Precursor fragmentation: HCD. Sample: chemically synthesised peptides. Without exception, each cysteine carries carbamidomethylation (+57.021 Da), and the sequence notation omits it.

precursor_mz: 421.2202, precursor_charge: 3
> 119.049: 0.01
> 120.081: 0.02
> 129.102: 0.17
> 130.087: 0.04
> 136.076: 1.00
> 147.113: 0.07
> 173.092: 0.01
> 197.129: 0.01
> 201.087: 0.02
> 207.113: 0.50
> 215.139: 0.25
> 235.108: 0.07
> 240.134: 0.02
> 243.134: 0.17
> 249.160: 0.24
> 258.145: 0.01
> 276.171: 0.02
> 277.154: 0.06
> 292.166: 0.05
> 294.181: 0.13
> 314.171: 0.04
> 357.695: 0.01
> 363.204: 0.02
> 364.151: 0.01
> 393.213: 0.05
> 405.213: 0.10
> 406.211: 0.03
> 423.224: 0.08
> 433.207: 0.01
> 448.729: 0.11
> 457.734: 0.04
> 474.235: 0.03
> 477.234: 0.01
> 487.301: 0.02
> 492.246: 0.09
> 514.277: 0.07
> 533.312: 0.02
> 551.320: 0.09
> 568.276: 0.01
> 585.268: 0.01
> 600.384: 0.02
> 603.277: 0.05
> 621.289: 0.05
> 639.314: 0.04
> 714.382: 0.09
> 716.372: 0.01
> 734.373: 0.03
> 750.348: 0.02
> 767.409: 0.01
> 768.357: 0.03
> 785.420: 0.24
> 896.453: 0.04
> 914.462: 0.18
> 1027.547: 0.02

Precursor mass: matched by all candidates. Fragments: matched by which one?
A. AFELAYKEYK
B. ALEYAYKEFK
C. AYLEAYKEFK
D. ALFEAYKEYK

Option C. Matched ions (b and y): 1 for A, 10 for B, 14 for C and 1 for D.

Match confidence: very strong
Labelled peaks:
120.081 immonium F
129.102 y1-H2O
130.087 y1-NH3
136.076 immonium Y
147.113 y1
173.092 internal EA-CO
201.087 internal EA
207.113 a2
215.139 internal LE-CO
235.108 b2
240.134 internal KE-H2O
243.134 internal LE
258.145 internal KE
276.171 y2-H2O
277.154 y2-NH3
292.166 internal YK
294.181 y2
314.171 internal LEA
357.695 y5^2
363.204 internal AYK
364.151 internal EAY
393.213 y6^2
405.213 y3-H2O
423.224 y3
448.729 y7-H2O^2
457.734 y7^2
477.234 b4
492.246 internal EAYK
514.277 y8^2
533.312 y4-H2O
551.320 y4
568.276 internal YKEF
714.382 y5
767.409 y6-H2O
785.420 y6
896.453 y7-H2O
914.462 y7
1027.547 y8